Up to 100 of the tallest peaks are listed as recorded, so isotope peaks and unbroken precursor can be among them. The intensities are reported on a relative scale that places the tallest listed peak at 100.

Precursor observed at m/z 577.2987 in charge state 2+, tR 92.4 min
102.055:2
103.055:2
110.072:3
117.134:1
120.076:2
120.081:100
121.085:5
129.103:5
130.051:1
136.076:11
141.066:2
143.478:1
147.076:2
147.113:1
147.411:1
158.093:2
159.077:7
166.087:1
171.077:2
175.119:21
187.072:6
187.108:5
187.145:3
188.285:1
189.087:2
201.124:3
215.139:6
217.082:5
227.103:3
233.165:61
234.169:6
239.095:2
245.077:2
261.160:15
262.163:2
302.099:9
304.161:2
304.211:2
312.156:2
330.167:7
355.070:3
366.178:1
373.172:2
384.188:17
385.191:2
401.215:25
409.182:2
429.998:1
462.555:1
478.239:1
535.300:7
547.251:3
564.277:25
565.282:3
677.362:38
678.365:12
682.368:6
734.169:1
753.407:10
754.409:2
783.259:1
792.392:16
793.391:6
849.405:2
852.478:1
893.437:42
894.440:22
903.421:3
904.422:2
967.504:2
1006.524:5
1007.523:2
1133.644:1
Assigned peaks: 175.119 is y1; 304.161 is y2; 401.215 is y3; 564.277 is y4; 677.362 is y5; 792.392 is y6; 893.437 is y7; 1006.524 is y8; 261.160 is b2; 158.093 is y1-NH3; 384.188 is y3-NH3; 547.251 is y4-NH3; 233.165 is a2; 187.145 is int LT-CO; 189.087 is int TD-CO; 215.139 is int LT; 217.082 is int TD; 227.103 is int PE; 312.156 is int LTD-H2O; 330.167 is int LTD; 102.055 is immonium E; 120.081 is immonium F; 136.076 is immonium Y; 121.085 is immonium F isotope; 234.169 is a2 isotope; 262.163 is b2 isotope; 385.191 is y3-NH3 isotope; 565.282 is y4 isotope; 678.365 is y5 isotope; 793.391 is y6 isotope; 894.440 is y7 isotope; 1007.523 is y8 isotope
Best match: FLTDLYPER
Match confidence: near certain, 99%
Other candidates: none close
Modified residues: none
Molecular formula: C54H80N12O16
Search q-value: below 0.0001
Source protein: Septin-2 (SEPTIN2, Q15019)
Peptide ends: one end was not made by the enzyme
Order not shown by the fragments: none

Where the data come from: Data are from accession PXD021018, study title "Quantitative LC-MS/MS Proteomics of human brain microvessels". Source organism: Homo sapiens. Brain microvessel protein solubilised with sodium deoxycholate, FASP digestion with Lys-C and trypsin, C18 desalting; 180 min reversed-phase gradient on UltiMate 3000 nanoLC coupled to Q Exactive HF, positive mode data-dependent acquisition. The sample: material: brain microvessels; extract: tryptic peptides (FASP). Digested with trypsin. Peptides were fragmented with HCD and the spectra were recorded on Q Exactive HF.